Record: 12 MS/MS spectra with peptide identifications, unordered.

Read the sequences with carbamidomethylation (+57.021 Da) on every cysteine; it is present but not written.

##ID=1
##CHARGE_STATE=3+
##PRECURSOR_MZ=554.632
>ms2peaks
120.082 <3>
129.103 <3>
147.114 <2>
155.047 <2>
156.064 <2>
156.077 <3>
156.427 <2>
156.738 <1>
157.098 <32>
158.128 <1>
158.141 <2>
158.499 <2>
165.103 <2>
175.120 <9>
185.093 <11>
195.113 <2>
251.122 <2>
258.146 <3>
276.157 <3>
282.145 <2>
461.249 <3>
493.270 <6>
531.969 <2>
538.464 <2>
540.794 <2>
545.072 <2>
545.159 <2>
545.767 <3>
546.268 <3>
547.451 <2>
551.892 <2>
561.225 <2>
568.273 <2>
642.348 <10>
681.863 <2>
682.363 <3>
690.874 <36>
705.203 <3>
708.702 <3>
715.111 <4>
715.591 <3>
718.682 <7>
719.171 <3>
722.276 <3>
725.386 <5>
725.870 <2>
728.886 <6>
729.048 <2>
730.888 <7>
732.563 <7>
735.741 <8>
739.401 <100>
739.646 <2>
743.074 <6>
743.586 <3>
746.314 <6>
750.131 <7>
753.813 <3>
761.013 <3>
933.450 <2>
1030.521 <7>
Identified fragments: y1 +R at 175.120 | y4 +ASQ at 461.249 | y12^2+ at 642.348 | y13^2+ +P at 690.874 | y14^2+ +P at 739.401 | y14^3+ at 493.270 | b2 +SP at 185.093 | b3 +P at 282.145 | y13-H2O^2+ at 681.863 | y13-NH3^2+ at 682.363 | y14-NH3^2+ at 730.888 | a2 at 157.098 | internal PP at 195.113 | internal VGT at 258.146
Candidate peptides:
- SPPPPRPVGTSQASQR 0.90
Share of listed intensity explained: 60%

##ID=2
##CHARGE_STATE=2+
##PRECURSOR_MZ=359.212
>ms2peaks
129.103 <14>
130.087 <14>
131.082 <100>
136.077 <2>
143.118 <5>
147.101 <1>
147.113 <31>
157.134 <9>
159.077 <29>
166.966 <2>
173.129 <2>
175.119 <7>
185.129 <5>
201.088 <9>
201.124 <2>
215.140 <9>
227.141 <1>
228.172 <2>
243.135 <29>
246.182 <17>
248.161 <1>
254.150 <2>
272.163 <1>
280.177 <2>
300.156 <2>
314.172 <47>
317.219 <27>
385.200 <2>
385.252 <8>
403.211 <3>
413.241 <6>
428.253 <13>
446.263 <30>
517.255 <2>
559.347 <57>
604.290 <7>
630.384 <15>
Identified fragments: y1 +K at 147.113 | y2 +V at 246.182 | y3 +A at 317.219 | y4 +E at 446.263 | y5 +L at 559.347 | y5^2+ at 280.177 | y6 +A at 630.384 | b2 +SA at 159.077 | b3 +L at 272.163 | y1-H2O at 129.103 | y1-NH3 at 130.087 | y2-H2O at 228.172 | y4-H2O at 428.253 | b3-H2O at 254.150 | a2 at 131.082 | internal AL-CO at 157.134 | internal AL at 185.129 | internal EA at 201.088 | internal LE-CO at 215.140 | internal LE at 243.135 | internal EAV at 300.156 | internal ALE at 314.172 | internal LEAV at 413.241
Candidate peptides:
- SALEAVK 0.99
Share of listed intensity explained: 91%

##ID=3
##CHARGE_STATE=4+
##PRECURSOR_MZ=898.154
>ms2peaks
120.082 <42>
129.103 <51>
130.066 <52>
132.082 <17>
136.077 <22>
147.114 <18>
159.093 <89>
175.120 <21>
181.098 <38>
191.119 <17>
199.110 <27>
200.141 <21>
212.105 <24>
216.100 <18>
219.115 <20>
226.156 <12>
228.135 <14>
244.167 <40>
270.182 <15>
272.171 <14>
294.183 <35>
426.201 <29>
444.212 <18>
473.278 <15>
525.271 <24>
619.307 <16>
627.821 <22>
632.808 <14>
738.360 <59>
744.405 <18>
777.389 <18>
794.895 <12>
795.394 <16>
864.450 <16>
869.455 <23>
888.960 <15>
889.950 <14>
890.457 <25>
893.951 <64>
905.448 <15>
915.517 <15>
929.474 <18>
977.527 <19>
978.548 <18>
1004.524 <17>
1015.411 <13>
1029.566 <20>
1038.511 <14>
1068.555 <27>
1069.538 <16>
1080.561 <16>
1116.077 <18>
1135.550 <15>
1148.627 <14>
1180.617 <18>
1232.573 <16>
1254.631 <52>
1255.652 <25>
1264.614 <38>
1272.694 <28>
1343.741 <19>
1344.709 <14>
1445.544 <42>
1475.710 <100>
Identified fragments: y1 +K at 147.114 | y2 +P at 244.167 | y6 at 744.405 | y8 +YM at 1038.511 | y10 +PE at 1264.614 | y10^2+ at 632.808 | y12 +PN at 1475.710 | y12^2+ at 738.360 | y13^2+ +I at 794.895 | y15^2+ +PT at 893.951 | y16^2+ +A at 929.474 | b2 +KP at 226.156 | b8 at 1015.411 | b12 at 1445.544 | y1-H2O at 129.103 | imm. Y at 136.077 | imm. W at 159.093 | y13^2+ M+1 at 795.394
Candidate peptides:
- KPEDWDDEEDGEWTAPTIPNPEYMGEWKPK 0.90
Share of listed intensity explained: 39%

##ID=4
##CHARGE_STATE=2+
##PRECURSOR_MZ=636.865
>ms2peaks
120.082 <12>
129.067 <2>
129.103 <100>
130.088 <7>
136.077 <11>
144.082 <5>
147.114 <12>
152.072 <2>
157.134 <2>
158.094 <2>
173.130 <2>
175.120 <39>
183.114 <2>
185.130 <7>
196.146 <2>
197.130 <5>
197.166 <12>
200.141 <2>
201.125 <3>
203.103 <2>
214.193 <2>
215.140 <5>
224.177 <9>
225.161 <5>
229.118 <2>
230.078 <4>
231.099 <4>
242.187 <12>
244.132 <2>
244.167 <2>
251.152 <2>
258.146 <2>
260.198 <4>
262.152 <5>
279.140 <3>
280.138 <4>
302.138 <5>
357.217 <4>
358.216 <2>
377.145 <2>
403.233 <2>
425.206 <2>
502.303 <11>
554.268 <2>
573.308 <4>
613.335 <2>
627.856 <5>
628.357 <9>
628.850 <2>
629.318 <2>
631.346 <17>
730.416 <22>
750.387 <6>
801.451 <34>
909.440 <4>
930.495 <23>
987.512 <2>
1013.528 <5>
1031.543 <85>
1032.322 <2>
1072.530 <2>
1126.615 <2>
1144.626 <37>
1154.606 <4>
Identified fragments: y1 +R at 175.120 | y3 +ID at 403.233 | y4 +V at 502.303 | y5 +E at 631.346 | y6 +V at 730.416 | y7 +A at 801.451 | y8 +E at 930.495 | y9 +T at 1031.543 | y10 +L at 1144.626 | b2 +KL at 242.187 | y1-NH3 at 158.094 | y5-H2O at 613.335 | y9-H2O at 1013.528 | y10-H2O at 1126.615 | b2-H2O at 224.177 | b2-NH3 at 225.161 | a2 at 214.193 | precursor-H2O^2+ at 627.856 | precursor-NH3^2+ at 628.357 | internal LT-H2O at 197.130 | internal VE-CO at 201.125 | internal TE-CO at 203.103 | internal LT at 215.140 | internal VE at 229.118 | internal TE at 231.099 | internal TEA at 302.138
Candidate peptides:
- KLTEAVEVIDR 0.99
Share of listed intensity explained: 59%

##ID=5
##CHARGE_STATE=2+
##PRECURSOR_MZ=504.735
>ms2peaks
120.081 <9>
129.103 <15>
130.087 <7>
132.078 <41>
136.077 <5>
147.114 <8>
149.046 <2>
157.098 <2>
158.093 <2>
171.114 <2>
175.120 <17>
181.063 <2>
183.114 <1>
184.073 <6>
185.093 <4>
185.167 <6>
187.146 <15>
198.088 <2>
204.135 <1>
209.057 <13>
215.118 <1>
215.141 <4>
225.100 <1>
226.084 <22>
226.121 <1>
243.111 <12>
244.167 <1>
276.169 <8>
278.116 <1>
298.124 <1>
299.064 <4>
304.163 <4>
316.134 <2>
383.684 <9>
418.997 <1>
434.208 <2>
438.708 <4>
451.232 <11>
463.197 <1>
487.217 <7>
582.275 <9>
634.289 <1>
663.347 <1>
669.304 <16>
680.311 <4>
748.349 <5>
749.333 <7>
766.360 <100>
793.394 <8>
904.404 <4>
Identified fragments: y1 +R at 175.120 | y2 +E at 304.163 | y3 +F at 451.232 | y4 +M at 582.275 | y5 +S at 669.304 | y6 +P at 766.360 | y6^2+ at 383.684 | b2 +NQ at 243.111 | y1-NH3 at 158.093 | y3-NH3 at 434.208 | y6-H2O at 748.349 | y6-NH3 at 749.333 | y7-H2O^2+ at 438.708 | b2-H2O at 225.100 | b2-NH3 at 226.084 | a2 at 215.118 | internal PS-CO at 157.098 | internal PS at 185.093 | internal QP at 226.121 | internal PSM-H2O at 298.124 | internal PSM at 316.134 | imm. F at 120.081
Candidate peptides:
- NQPSMFER 0.99
Share of listed intensity explained: 58%

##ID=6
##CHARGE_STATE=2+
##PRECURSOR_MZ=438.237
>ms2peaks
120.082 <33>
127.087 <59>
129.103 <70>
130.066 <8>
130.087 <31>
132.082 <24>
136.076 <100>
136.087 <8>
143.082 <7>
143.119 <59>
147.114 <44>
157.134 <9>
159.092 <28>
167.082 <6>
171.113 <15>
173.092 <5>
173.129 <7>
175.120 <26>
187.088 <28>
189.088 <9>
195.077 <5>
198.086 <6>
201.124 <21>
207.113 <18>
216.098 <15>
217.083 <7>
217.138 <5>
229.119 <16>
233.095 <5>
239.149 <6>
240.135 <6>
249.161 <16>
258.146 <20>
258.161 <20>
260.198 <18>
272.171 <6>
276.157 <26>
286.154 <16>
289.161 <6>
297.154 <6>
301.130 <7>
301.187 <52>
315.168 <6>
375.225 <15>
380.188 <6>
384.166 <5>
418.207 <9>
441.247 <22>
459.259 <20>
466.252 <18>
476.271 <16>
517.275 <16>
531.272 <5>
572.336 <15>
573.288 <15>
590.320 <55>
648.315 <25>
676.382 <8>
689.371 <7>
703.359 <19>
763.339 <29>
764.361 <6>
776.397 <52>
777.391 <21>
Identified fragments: y1 +K at 147.114 | y2 +E at 276.157 | y3 +V at 375.225 | y4 +T at 476.271 | y5 +N at 590.320 | y6 +W at 776.397 | b2 +VW at 286.154 | y1-H2O at 129.103 | y1-NH3 at 130.087 | y2-H2O at 258.146 | y5-NH3 at 573.288 | y6-NH3^2+ at 380.188 | a2 at 258.161 | internal NTV at 315.168 | imm. W at 159.092
Candidate peptides:
- VWNTVEK 0.99
Share of listed intensity explained: 33%

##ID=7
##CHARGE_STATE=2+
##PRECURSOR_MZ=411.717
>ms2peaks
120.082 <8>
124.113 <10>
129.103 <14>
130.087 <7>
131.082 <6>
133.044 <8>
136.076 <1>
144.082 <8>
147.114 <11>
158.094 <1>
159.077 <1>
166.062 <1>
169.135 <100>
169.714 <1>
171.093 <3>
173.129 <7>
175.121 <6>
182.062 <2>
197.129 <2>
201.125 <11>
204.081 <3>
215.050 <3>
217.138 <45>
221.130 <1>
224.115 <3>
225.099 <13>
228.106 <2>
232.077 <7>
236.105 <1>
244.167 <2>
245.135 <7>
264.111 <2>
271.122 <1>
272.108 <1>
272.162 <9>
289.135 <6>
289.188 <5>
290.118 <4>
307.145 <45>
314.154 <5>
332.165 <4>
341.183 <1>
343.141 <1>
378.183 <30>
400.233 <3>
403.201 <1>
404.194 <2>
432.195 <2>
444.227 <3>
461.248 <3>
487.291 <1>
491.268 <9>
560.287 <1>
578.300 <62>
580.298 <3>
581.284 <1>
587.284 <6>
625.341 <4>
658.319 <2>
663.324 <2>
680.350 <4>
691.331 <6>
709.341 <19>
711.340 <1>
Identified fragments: y1 +K at 147.114 | y2 +C at 307.145 | y3 +A at 378.183 | y4 +L at 491.268 | y5 +S at 578.300 | y6 +M at 709.341 | b2 +LM at 245.135 | b3 +S at 332.165 | y1-H2O at 129.103 | y1-NH3 at 130.087 | y2-H2O at 289.135 | y2-NH3 at 290.118 | y5-H2O at 560.287 | y6-H2O at 691.331 | b3-H2O at 314.154 | a2 at 217.138 | precursor-NH3^2+ at 403.201 | internal SL-CO at 173.129 | internal SL at 201.125 | internal AC-CO at 204.081 | internal AC at 232.077 | internal SLA at 272.162 | internal SLAC at 432.195 | imm. C(cam) at 133.044
Candidate peptides:
- LMSLACK 0.99
Share of listed intensity explained: 59%

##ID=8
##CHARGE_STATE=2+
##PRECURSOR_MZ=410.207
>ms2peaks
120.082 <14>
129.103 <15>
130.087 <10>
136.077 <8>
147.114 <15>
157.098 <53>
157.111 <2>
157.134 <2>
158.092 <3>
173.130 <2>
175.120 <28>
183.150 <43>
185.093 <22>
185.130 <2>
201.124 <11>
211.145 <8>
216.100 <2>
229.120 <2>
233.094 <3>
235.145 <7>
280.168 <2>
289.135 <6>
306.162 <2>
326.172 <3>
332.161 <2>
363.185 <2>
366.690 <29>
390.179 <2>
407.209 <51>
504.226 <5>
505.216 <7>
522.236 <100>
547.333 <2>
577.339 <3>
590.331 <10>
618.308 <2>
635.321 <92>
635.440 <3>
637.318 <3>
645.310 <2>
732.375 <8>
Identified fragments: y1 +R at 175.120 | y2 +M at 306.162 | y3 +T at 407.209 | y4 +D at 522.236 | y5 +I at 635.321 | y6 +P at 732.375 | y6^2+ at 366.690 | b2 +SP at 185.093 | y1-H2O at 157.111 | y1-NH3 at 158.092 | y2-NH3 at 289.135 | y3-NH3 at 390.179 | y4-H2O at 504.226 | b3-H2O at 280.168 | a2 at 157.098 | internal PI-CO at 183.150 | internal ID-CO at 201.124 | internal PI at 211.145 | internal ID at 229.120 | internal PID at 326.172
Candidate peptides:
- SPIDTMR 0.99
Share of listed intensity explained: 80%

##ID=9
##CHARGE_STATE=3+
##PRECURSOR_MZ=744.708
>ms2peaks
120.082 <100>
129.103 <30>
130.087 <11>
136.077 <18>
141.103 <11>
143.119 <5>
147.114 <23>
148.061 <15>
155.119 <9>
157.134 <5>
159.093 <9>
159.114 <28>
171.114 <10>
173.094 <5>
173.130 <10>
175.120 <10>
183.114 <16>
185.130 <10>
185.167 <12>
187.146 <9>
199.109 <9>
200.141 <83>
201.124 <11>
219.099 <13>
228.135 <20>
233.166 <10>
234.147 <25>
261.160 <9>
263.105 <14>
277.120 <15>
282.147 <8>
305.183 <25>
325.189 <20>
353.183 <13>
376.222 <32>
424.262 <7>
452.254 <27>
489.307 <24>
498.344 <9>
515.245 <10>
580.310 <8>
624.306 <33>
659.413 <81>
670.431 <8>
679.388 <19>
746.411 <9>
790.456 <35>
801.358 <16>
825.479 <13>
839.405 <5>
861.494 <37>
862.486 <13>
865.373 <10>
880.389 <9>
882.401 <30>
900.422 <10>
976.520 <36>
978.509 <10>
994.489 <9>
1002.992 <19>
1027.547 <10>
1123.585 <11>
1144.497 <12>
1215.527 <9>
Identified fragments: y1 +K at 147.114 | y2 +S at 234.147 | y3 +A at 305.183 | y4 +A at 376.222 | y5 +L at 489.307 | y7 +GL at 659.413 | y8 +M at 790.456 | y9 +A at 861.494 | y10 +D at 976.520 | y11 +F at 1123.585 | y21^2+ at 1002.992 | b2 +NL at 228.135 | b3 +P at 325.189 | b6 +PSA at 580.310 | b7 +V at 679.388 | y1-H2O at 129.103 | y1-NH3 at 130.087 | y21-NH3^2+ at 994.489 | a2 at 200.141 | internal AV-CO at 143.119 | internal LA-CO at 157.134 | internal AV at 171.114 | internal LA at 185.130 | internal FD at 263.105 | internal PPS at 282.147 | internal PPSA at 353.183 | internal PPSAV at 452.254 | imm. F at 120.082
Candidate peptides:
- NLPPSAVGDSGNFDAMGLLAASK 0.99
Share of listed intensity explained: 63%

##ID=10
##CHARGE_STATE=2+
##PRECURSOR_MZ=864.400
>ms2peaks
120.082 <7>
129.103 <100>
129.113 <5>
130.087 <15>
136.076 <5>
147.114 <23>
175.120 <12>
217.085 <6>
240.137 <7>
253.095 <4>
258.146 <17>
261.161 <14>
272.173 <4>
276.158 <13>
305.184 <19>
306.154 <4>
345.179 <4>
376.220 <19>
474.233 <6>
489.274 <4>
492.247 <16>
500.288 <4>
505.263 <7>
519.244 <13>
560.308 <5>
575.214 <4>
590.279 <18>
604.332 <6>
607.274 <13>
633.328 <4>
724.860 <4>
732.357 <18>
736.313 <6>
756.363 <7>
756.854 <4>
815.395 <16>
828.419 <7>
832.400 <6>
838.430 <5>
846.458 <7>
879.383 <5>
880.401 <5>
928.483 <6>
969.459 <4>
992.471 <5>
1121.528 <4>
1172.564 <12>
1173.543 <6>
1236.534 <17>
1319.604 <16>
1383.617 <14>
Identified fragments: y1 +K at 147.114 | y2 +E at 276.158 | y4 +NE at 519.244 | y5 +A at 590.279 | y7 +AA at 732.357 | y8 +M[+15.9949] at 879.383 | y9 +L at 992.471 | y10 +E at 1121.528 | y11 +D at 1236.534 | y12 +F at 1383.617 | y13^2+ +K at 756.363 | b2 +SE at 217.085 | b3 +K at 345.179 | b4 +F at 492.247 | b5 +D at 607.274 | b6 +E at 736.313 | y1-H2O at 129.103 | y1-NH3 at 130.087 | y2-H2O at 258.146 | y8-CH4SO at 815.395 | y9-CH4SO at 928.483 | b4-H2O at 474.233 | precursor-CH4SO^2+ at 832.400 | imm. F at 120.082
Candidate peptides:
- SEKFDELM[+15.9949]AAANEEK 0.99
Share of listed intensity explained: 64%

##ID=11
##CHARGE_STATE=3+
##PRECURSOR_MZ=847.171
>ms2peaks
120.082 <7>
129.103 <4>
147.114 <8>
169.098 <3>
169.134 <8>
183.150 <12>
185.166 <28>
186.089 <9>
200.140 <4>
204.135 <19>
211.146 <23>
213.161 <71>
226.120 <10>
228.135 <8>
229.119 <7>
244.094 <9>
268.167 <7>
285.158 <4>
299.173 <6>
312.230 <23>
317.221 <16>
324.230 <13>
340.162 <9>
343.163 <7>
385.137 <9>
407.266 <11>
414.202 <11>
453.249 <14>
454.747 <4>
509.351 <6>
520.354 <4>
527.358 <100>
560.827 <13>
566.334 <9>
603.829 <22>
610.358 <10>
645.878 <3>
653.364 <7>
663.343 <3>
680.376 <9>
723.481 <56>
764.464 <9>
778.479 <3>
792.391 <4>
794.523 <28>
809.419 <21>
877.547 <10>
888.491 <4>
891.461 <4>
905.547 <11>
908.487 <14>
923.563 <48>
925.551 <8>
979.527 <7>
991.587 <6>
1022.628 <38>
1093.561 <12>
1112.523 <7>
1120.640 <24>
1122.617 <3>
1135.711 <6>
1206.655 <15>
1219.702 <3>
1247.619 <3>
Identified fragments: y1 +K at 147.114 | y2 +G at 204.135 | y3 +I at 317.221 | y5 +PL at 527.358 | y7 +PV at 723.481 | y8 +A at 794.523 | y9 +E at 923.563 | y10 +V at 1022.628 | y11 +L at 1135.711 | b2 +LV at 213.161 | b3 +V at 312.230 | b7 at 764.464 | b8 +L at 877.547 | b9 +N at 991.587 | b10 +E at 1120.640 | b11 +V at 1219.702 | y1-H2O at 129.103 | y9-H2O at 905.547 | a2 at 185.166 | internal AP at 169.098 | internal PL-CO at 183.150 | internal AN at 186.089 | internal NL-CO at 200.140 | internal PL at 211.146 | internal PQ at 226.120 | internal NL at 228.135 | internal EV at 229.119 | internal NE at 244.094 | internal APV at 268.167 | internal VAN at 285.158 | internal ANL at 299.173 | internal PLI at 324.230 | internal PQN at 340.162 | internal NEV at 343.163 | internal PVPL at 407.266 | internal NEVA at 414.202 | internal PQNL at 453.249 | internal PVPLI at 520.354 | internal PQNLL at 566.334 | internal PQNLLN at 680.376
Candidate peptides:
- LVVPQNLLNEVANLVEAPVPLIGK 0.99
Share of listed intensity explained: 78%

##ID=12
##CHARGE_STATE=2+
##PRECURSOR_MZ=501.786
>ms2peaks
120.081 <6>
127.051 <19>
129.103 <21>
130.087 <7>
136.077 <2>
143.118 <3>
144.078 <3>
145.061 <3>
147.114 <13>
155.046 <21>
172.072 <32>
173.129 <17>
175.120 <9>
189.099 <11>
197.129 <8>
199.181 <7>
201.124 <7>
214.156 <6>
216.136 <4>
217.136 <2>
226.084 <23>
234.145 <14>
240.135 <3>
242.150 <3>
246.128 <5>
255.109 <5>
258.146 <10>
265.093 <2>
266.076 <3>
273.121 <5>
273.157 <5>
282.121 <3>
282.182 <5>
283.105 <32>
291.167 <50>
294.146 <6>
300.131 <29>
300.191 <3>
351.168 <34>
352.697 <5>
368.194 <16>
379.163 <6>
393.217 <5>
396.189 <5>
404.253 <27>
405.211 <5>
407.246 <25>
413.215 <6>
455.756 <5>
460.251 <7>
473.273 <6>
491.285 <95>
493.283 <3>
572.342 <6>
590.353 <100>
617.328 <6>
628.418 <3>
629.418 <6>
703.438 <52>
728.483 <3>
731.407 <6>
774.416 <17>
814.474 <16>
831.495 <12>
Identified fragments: y1 +K at 147.114 | y2 +S at 234.145 | y3 +G at 291.167 | y4 +L at 404.253 | y5 +S at 491.285 | y6 +V at 590.353 | y7 +L at 703.438 | y8 +Q at 831.495 | y9^2+ +N at 473.273 | b2 +GN at 172.072 | b3 +Q at 300.131 | b4 +L at 413.215 | y1-H2O at 129.103 | y1-NH3 at 130.087 | y2-H2O at 216.136 | y3-H2O at 273.157 | y6-H2O at 572.342 | y8-NH3 at 814.474 | y8-H2O^2+ at 407.246 | b2-NH3 at 155.046 | b3-H2O at 282.121 | b3-NH3 at 283.105 | b4-NH3 at 396.189 | a2 at 144.078 | internal GS-H2O at 127.051 | internal GS at 145.061 | internal SL-CO at 173.129 | internal SL at 201.124 | internal QL-CO at 214.156 | internal SLG-H2O at 240.135 | internal QL at 242.150 | internal SLG at 258.146 | internal LVS-H2O at 282.182 | internal LVS at 300.191
Candidate peptides:
- GNQLVSLGSK 0.99
Share of listed intensity explained: 74%

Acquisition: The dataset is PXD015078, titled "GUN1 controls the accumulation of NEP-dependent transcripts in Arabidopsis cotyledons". Sample from Arabidopsis thaliana. The digesting enzyme was trypsin. The instrument used was Q Exactive.